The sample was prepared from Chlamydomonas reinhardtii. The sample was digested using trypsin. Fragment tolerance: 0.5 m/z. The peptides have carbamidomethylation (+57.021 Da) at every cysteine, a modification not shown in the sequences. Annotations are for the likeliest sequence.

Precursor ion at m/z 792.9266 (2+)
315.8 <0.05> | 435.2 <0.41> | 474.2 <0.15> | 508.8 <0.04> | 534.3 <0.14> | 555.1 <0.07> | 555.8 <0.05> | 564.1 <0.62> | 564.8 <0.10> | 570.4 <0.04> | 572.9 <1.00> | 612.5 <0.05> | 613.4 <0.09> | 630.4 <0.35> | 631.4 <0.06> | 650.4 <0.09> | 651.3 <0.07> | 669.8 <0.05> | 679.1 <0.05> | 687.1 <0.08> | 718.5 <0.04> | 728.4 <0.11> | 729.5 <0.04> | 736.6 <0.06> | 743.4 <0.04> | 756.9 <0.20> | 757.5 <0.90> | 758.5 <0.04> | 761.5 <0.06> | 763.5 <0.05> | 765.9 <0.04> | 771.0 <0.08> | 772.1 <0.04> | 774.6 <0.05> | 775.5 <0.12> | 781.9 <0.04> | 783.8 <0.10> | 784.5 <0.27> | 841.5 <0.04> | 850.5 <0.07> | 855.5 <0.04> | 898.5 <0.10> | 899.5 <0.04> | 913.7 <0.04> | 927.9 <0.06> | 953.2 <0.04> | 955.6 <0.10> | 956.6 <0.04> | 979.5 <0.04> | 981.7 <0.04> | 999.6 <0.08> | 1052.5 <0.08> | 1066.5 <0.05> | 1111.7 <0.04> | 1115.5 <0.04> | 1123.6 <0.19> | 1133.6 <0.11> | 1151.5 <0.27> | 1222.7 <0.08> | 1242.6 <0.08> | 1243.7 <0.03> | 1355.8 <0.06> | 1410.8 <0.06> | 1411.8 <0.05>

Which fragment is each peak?
  474.2 y(4)
  630.4 y(5)
  508.8 y(9)(2+)
  572.9 y(10)(2+)
  687.1 y(12)(2+)
  736.6 y(13)(2+)
  955.6 b(9)
  1111.7 b(10)
  1410.8 b(13)
  612.5 y(5)-18
  728.4 y(6)-17
  841.5 y(7)-17
  898.5 y(8)-17
  999.6 y(9)-17
  564.1 y(10)-18(2+)
  1242.6 y(11)-17
  1355.8 y(12)-17
  613.4 y(5)-17 or b(11)(2+)
  783.8 prec-18(2+)
  631.4 y(5) iso1
  729.5 y(6)-17 iso1
  899.5 y(8)-17 iso1
  956.6 b(9) iso1
  1243.7 y(11)-17 iso1
  1411.8 b(13) iso1

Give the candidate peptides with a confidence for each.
{"IVLDQTGIDRNNAR": "confident"}